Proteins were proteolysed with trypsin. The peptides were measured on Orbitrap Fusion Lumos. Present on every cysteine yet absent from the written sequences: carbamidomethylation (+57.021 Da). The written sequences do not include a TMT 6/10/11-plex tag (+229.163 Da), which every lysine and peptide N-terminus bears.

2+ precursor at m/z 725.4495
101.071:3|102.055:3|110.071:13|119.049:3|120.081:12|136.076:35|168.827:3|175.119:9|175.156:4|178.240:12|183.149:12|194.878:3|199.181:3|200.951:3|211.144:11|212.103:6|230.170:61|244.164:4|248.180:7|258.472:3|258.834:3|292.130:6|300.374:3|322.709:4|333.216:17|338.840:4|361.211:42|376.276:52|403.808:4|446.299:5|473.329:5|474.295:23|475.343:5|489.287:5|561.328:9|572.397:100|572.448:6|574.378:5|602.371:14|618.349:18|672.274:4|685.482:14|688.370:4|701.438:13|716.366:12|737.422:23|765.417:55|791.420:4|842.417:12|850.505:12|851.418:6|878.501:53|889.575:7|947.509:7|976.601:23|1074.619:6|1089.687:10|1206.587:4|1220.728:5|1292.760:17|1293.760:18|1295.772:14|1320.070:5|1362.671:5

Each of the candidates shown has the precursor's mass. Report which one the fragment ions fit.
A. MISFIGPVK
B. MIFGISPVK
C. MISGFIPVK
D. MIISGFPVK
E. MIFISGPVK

Candidate C.

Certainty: 99%
Fragment assignments: 120.081 imm F, 183.149 internal IP-CO, 211.144 internal IP, 230.170 cleaved tag, 292.130 internal SGF, 333.216 a1+, 361.211 b1+, 376.276 y1+, 446.299 a2+, 474.295 b2+, 475.343 y2+, 561.328 b3+, 572.397 y3+, 618.349 b4+, 685.482 y4+, 737.422 a5+, 765.417 b5+, 850.505 a6+, 878.501 b6+, 889.575 y6+, 976.601 y7+, 1074.619 b8+, 1089.687 y8+